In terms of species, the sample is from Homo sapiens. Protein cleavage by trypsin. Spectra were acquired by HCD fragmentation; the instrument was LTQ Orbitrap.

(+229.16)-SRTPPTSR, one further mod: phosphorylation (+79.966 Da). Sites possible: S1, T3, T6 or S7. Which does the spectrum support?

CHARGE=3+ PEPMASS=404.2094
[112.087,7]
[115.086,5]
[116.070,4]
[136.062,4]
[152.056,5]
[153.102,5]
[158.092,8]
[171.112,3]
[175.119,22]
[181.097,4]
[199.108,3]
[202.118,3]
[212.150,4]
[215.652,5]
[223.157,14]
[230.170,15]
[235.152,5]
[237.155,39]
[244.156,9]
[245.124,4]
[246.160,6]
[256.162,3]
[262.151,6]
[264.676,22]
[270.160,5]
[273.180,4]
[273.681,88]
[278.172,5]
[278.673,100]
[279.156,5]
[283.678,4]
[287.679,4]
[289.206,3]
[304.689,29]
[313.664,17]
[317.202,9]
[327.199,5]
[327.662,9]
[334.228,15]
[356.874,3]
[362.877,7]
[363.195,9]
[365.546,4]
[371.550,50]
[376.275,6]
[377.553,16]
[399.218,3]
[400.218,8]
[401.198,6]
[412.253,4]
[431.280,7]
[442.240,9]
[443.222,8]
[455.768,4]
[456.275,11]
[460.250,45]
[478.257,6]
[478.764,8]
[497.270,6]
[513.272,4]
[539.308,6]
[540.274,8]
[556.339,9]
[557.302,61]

With the modification at T3, the peptide reads (+229.16)-SRT(+79.97)PPTSR. Judged by b2 2+ at 237.155 and b1 at 317.202, the fit is to T3 and not to S1. Ion evidence (y3 at 363.195, y4 at 460.250 and y5 at 557.302) fits T3, not T6. Evidence: y3 at 363.195, y4 at 460.250 and y5 at 557.302. Fits T3. Does not fit S7.

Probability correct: 99%
Fragment annotation: y1 175.12 | y2 262.15 | y3 363.20 | y4 460.25 | y5 557.30 | y5 2+ 279.16 | b1 317.20 | b2 2+ 237.16 | b3 2+ 327.66 | y1-NH3 158.09 | y2-NH3 245.12 | y4-H2O 442.24 | y4-NH3 443.22 | y5-NH3 540.27 | b2-NH3 456.28 | b3-H3PO4 556.34 | b3-H3PO4 2+ 278.67 | b4-H3PO4 2+ 327.20 | a1 289.21 | parent-H3PO4 3+ 371.55 | int PT-CO 171.11 | int PT-H2O 181.10 | int PT 199.11 | imm(R-NH3) 112.09 | cleaved tag 230.17